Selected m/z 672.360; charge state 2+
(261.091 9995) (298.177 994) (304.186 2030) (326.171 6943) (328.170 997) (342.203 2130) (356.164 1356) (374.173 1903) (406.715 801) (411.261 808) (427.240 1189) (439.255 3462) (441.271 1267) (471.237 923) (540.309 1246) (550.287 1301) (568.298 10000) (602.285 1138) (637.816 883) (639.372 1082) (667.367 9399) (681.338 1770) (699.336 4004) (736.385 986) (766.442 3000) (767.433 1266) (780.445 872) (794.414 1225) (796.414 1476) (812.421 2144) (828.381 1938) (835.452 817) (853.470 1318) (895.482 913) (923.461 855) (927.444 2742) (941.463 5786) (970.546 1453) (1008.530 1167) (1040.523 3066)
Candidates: {"EMIPEVLEVVSV": "99%"}
Modified residues: none; Elemental formula: C60H102N12O20S; Monoisotopic mass: 1342.7054 Da; Bond coverage: 6 of 11; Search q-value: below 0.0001; Order not fixed by the main ion series: E1-M2, P4-V6, V10-V12
Matched peaks:
(261.091 9995)[b2+] (298.177 994)[?] (304.186 2030)[y3+] (326.171 6943)[internal PEV] (328.170 997)[?] (342.203 2130)[internal EVL] (356.164 1356)[b3-H2O+] (374.173 1903)[b3+] (406.715 801)[?] (411.261 808)[?] (427.240 1189)[?] (439.255 3462)[internal IPEV] (441.271 1267)[internal VLEV] (471.237 923)[?] (540.309 1246)[?] (550.287 1301)[?] (568.298 10000)[internal PEVLE] (602.285 1138)[?] (637.816 883)[?] (639.372 1082)[?] (667.367 9399)[internal PEVLEV] (681.338 1770)[?] (699.336 4004)[b6+] (736.385 986)[?] (766.442 3000)[?] (767.433 1266)[?] (780.445 872)[?] (794.414 1225)[b7-H2O+] (796.414 1476)[?] (812.421 2144)[b7+] (828.381 1938)[?] (835.452 817)[?] (853.470 1318)[?] (895.482 913)[?] (923.461 855)[b8-H2O+] (927.444 2742)[?] (941.463 5786)[b8+] (970.546 1453)[y9+] (1008.530 1167)[?] (1040.523 3066)[b9+]

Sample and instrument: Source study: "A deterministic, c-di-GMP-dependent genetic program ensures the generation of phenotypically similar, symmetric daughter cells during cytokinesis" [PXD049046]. Species sampled: Myxococcus xanthus. Sample details: material: cells; treatment: biotin 100 µM and cephalexin 35 µg/ml; time: 4 h; medium: 1% CTT liquid medium; extract: streptavidin enrichment of biotinylated proteins, on-bead tryptic digest. The peptides come from proteins digested with trypsin. Spectra were recorded on Orbitrap Exploris 480 using HCD fragmentation.